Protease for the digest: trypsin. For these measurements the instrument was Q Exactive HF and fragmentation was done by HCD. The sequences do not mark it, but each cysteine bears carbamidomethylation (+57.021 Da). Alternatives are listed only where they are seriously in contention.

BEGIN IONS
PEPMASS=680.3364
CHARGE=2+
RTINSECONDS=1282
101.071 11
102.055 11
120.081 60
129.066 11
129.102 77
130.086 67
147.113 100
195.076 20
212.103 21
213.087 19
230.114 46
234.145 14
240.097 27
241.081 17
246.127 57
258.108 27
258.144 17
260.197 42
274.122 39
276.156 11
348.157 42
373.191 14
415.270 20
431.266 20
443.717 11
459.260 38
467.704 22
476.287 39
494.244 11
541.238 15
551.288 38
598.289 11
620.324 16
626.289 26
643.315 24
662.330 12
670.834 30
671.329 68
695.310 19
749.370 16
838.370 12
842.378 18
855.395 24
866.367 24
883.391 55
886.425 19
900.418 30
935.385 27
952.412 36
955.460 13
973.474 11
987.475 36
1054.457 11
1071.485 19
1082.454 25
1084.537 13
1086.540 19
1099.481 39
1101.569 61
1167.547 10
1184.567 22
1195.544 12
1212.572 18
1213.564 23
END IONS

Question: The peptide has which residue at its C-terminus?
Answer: Lysine [K].

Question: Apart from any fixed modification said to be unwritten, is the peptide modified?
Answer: The answer is no.

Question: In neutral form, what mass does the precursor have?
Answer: The m/z less the proton mass (1.00728), all multiplied by 2, is 1358.658 Da.

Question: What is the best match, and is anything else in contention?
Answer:
* CLVTHEGSTVEK - 0.90

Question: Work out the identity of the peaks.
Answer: 147.113 y1, 276.156 y2, 620.324 y6, 749.370 y7, 886.425 y8, 443.717 y8²⁺, 987.475 y9, 494.244 y9²⁺, 1086.540 y10, 274.122 b2, 373.191 b3, 1213.564 b11, 129.102 y1-H2O, 130.086 y1-NH3, 258.144 y2-H2O, 1195.544 b11-H2O, 246.127 a2, 671.329 p-H2O²⁺, 102.055 Imm-E

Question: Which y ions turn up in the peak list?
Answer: y1, y2, y6, y7, y8, y9 and y10.

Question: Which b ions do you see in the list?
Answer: b2, b3 and b11.